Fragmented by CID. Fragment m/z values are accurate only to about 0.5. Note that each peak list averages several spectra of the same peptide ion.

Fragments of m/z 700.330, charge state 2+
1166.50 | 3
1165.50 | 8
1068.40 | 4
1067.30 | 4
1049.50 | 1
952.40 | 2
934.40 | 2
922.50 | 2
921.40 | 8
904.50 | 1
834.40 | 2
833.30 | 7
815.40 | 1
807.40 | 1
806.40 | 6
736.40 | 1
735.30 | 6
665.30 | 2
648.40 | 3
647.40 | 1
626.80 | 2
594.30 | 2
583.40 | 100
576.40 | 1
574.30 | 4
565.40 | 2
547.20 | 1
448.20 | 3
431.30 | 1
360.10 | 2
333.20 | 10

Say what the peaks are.
333.20 y2; 448.20 y3; 648.40 y5; 735.30 y6; 806.40 y7; 921.40 y8; 1165.50 y10; 583.40 y10++; 626.80 y11++; 665.30 b6; 952.40 b9; 1067.30 b10; 574.30 y10-H2O++; 934.40 b9-H2O; 736.40 y6 isotope; 807.40 y7 isotope; 922.50 y8 isotope; 1166.50 y10 isotope

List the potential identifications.
FSPFDASTVDWK [99%]

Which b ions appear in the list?
b6, b9 and b10.

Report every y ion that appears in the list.
y2, y3, y5, y6, y7, y8, y10 and y11.

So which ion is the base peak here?
It is y10++ at m/z 583.40: the last 10 residues (PFDASTVDWK), charge 2+.

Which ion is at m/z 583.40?
The peak at m/z 583.40 comes from y10++, that is, the last 10 residues (PFDASTVDWK), charge 2+.